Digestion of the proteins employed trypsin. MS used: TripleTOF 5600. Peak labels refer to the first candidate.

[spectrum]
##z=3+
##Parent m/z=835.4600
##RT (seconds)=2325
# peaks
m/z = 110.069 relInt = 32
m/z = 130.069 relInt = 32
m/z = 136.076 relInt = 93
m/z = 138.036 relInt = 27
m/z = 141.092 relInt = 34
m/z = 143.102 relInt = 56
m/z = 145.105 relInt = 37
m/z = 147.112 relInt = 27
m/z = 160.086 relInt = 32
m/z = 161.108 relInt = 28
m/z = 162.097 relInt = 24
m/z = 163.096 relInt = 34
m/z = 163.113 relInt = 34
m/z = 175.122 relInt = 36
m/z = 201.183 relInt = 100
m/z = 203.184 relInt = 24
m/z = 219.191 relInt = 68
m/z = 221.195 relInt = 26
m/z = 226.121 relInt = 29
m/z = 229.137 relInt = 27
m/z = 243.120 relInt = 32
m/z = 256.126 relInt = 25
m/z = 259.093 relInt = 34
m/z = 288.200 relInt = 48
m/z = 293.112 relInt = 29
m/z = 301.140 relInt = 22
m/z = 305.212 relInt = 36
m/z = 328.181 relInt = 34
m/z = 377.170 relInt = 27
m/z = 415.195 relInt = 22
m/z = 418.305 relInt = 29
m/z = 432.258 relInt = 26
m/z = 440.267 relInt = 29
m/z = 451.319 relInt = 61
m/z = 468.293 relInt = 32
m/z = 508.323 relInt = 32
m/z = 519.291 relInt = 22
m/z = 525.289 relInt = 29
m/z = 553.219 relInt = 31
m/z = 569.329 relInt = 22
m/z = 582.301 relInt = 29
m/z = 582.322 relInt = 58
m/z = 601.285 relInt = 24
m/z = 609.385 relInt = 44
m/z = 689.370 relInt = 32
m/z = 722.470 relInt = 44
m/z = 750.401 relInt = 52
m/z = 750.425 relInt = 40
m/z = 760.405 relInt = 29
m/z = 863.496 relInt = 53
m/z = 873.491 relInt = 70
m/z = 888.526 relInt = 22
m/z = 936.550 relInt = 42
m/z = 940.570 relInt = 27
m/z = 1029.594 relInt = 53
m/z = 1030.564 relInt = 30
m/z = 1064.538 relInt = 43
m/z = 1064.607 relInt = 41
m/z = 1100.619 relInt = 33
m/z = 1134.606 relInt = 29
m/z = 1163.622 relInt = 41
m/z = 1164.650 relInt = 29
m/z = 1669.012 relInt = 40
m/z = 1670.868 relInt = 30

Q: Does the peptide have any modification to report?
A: Yes, specifically an iTRAQ 8-plex tag on the N-terminus and an iTRAQ 8-plex tag on K17.

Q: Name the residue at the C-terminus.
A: K, lysine.

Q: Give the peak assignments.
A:
| m/z | ion |
|---|---|
| 136.076 | immonium Y |
| 305.212 | tag ion |
| 451.319 | y1 |
| 525.289 | b2 |
| 609.385 | y3 |
| 722.470 | y4 |
| 750.401 | b4 |
| 863.496 | b5 |
| 936.550 | y6 |
| 1163.622 | b8 |

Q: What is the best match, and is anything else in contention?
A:
1. (itraq8)-YGPQISNVYELDVITGK(itraq8) - 0.99

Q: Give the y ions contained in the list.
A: y1, y3, y4 and y6.

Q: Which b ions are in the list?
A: b2, b4, b5 and b8.